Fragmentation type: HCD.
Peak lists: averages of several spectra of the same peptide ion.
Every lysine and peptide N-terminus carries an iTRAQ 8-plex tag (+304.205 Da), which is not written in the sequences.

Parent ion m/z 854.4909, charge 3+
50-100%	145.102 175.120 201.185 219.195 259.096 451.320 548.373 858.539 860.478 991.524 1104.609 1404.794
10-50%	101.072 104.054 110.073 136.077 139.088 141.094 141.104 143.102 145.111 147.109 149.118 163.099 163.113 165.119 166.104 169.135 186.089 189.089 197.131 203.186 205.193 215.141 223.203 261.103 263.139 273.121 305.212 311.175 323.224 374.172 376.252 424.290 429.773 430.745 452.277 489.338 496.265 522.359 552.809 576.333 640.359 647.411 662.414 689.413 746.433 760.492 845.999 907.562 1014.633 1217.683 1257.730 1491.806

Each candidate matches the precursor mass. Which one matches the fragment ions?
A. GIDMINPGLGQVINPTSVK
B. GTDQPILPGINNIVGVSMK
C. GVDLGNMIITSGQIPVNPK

C, sequence GVDLGNMIITSGQIPVNPK.

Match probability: 99%
Ion assignments: y1 = 451.320, y2 = 548.373, y3 = 662.414, y5 = 858.539, y5²⁺ = 429.773, b3 = 576.333, b4 = 689.413, b5 = 746.433, b6 = 860.478, b7 = 991.524, b8 = 1104.609, b9 = 1217.683, int. SGQ = 273.121, int. PVN = 311.175, int. TSGQ = 374.172, Q immonium = 101.072, M immonium = 104.054, intact tag = 305.212